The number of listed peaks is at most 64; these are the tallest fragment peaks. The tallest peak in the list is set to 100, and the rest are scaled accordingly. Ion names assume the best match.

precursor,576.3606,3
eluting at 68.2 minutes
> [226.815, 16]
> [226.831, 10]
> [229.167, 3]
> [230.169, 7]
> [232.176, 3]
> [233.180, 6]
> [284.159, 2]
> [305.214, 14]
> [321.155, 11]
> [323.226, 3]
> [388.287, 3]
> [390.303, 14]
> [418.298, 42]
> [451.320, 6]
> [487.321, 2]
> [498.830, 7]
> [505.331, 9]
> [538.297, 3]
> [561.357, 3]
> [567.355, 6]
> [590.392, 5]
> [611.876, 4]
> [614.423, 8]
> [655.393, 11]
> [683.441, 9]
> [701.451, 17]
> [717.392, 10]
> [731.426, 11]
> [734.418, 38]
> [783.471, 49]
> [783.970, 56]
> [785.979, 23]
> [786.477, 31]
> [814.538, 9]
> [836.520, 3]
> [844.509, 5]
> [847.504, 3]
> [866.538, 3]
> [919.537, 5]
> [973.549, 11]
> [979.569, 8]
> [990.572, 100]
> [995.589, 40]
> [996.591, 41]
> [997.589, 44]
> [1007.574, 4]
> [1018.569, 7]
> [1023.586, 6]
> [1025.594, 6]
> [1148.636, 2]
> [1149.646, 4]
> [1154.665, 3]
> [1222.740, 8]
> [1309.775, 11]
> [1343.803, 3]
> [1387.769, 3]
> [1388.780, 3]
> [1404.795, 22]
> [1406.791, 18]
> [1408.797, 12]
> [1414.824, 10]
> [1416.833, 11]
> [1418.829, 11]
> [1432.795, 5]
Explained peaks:
y5++ 498.830
y7 +PE 1222.740
y7++ 611.876
y8 +S 1309.775
y8++ 655.393
b1 +(+304.21)-I 418.298
b2 +S 505.331
b4 +PE 731.426
b5 +L 844.509
b6 +Y 1007.574
y2-NH3 590.392
y4-NH3 866.538
b2-H2O 487.321
a1 390.303
whole tag 305.214
Peptide: (+304.21)-ISPELYLK(+304.21)R, very high, 99%
Chemical formula: C68[13C]14H137N15[15N]4O20; Share of listed intensity explained: 17%; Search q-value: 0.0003; Organism: Bdellovibrio bacteriovorus; Precursor neutral mass: 1726.060 Da; Residues whose order the peaks leave open: P3-E4, L7-R9

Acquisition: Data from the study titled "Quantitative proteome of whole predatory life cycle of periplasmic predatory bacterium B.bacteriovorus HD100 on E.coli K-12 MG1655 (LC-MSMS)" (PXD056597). Sample species: Bdellovibrio bacteriovorus HD100. Experimental condition: strain: HD100 and K-12 MG1655; material: cell pellet; genotype: wild type; medium: Ca/HEPES buffer. Digestion of the proteins employed trypsin. Mass spectrometer used: Orbitrap Fusion Lumos.